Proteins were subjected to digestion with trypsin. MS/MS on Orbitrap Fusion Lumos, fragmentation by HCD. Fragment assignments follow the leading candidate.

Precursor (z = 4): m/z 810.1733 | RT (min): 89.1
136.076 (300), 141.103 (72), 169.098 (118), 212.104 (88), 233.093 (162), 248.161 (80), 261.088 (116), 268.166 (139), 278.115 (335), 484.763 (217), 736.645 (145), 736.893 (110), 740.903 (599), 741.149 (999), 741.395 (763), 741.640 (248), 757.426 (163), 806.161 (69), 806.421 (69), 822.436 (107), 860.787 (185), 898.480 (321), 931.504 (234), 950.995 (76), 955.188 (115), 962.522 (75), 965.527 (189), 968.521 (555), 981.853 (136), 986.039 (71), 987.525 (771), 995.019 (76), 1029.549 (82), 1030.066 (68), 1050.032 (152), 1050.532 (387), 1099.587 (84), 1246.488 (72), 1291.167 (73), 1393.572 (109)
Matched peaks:
  248.161 y2 +TK
  962.522 y9
  1099.587 y10 +H
  965.527 y17(2+)
  822.436 y21(3+)
  860.787 y22(3+) +D
  898.480 y23(3+) +I
  931.504 y24(3+) +V
  955.188 y25(3+) +A
  987.525 y26(3+) +P
  740.903 y26(4+)
  278.115 b2 +YN
  261.088 b2-NH3
  268.166 int. PAV
  136.076 Y immonium
  741.149 y26(4+) M+1
  741.395 y26(4+) M+2
  741.640 y26(4+) M+3
Peptide call: YNPAVIDFEMKPIHEILQHTNLGSLETK
ID confidence: 90%
Competing matches: none close
Chemical formula: C146H229N37O44S
Calculated mass: 3236.6540 Da
Precursor neutral mass: 3236.664 Da
Order not shown by the fragments: Y1-N2, F8-K11, P12-Q18, T20-E26, T27-K28